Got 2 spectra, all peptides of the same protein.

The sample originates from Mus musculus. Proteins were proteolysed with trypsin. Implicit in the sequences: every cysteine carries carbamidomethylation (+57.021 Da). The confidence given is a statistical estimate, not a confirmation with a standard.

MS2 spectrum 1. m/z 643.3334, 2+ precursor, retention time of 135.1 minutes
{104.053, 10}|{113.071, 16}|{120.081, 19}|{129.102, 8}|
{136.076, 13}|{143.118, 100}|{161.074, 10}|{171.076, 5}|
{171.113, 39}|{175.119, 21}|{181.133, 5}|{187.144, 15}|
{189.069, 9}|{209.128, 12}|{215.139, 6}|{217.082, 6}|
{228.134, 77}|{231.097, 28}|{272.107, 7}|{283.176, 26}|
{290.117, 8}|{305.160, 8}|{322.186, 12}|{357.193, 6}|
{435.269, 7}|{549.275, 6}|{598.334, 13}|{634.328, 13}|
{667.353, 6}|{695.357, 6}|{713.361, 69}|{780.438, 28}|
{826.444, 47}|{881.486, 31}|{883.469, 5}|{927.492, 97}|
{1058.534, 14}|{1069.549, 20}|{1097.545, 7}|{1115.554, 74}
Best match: GLGMTLS[Formyl]YLFR [high]
Peak identities: 175.119 y1, 322.186 y2, 435.269 y3, 598.334 y4, 713.361 y5, 826.444 y6, 927.492 y7, 1058.534 y8, 1115.554 y9, 171.113 b2, 228.134 b3, 305.160 y2-NH3, 695.357 y5-H2O, 1097.545 y9-H2O, 549.275 y9-H2O++, 143.118 a2, 634.328 precursor-H2O++, 161.074 int. GM-CO, 187.144 int. TL-CO, 189.069 int. GM, 215.139 int. TL, 272.107 int. GMT-H2O, 290.117 int. GMT, 104.053 immonium M, 120.081 immonium F, 136.076 immonium Y

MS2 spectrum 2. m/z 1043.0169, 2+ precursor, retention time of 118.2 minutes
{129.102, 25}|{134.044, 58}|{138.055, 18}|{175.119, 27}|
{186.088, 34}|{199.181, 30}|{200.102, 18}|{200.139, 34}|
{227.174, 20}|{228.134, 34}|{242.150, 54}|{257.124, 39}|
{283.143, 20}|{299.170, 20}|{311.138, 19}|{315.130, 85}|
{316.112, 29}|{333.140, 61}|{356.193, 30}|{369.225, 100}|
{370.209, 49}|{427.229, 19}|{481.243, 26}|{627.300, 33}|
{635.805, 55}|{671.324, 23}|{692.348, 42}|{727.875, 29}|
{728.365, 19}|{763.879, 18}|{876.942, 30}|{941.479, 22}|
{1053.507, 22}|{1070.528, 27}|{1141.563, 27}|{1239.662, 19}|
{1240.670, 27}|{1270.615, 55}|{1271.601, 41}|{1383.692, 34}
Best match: LLNNGDKWEAEIAANIQAD [very high]
Peak identities: 134.044 y1, 333.140 y3, 227.174 b2, 627.300 b6, 941.479 b8, 1070.528 b9, 1141.563 b10, 1270.615 b11, 635.805 b11++, 1383.692 b12, 692.348 b12++, 727.875 b13++, 876.942 b16++, 315.130 y3-H2O, 316.112 y3-NH3, 1053.507 b9-NH3, 199.181 a2, 186.088 int. AN, 200.102 int. QA, 200.139 int. LN-CO, 228.134 int. LN, 242.150 int. IQ, 257.124 int. AAN, 299.170 int. ANI, 356.193 int. NIQ, 370.209 int. IAAN, 427.229 int. ANIQ

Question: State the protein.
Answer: NADH dehydrogenase [ubiquinone] iron-sulfur protein 8, mitochondrial (Ndufs8, Q8K3J1).

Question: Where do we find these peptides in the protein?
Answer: GLGMTLSYLFR (69-79), LLNNGDKWEAEIAANIQAD (190-208).

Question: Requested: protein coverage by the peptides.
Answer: Covered residues: 30/212 (14%).